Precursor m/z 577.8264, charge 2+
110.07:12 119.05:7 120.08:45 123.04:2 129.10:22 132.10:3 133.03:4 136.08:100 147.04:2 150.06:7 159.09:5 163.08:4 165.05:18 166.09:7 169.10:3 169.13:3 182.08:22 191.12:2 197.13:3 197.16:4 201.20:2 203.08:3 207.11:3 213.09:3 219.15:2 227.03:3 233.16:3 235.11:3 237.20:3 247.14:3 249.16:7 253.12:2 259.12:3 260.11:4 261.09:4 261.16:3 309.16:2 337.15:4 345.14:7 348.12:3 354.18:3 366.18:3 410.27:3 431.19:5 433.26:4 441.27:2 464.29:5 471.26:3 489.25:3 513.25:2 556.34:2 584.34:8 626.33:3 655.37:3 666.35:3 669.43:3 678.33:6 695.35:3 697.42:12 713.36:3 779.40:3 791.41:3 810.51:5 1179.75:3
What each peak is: 136.08 -> Y immonium, 182.08 -> y1, 697.42 -> b6, 584.34 -> b5, 345.14 -> y2, 810.51 -> b7, 471.26 -> b4, 669.43 -> a6, 354.18 -> b3-H2O, 556.34 -> a5, 441.27 -> internal DVLL
Interpretation: KQDVLLLYY
Confidence: 99%
Share of listed intensity explained: 38%
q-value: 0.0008
Protein: Thioredoxin domain-containing protein 11 (TXNDC11, Q6PKC3)
Species: Homo sapiens
Measured neutral mass: 1153.638 Da
Order not fixed by the main ion series: K1-V4

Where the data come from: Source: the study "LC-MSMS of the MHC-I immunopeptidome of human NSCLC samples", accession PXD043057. Taxonomy: Homo sapiens. Digestion protocol: none (no protease). These spectra were measured on orbitrap.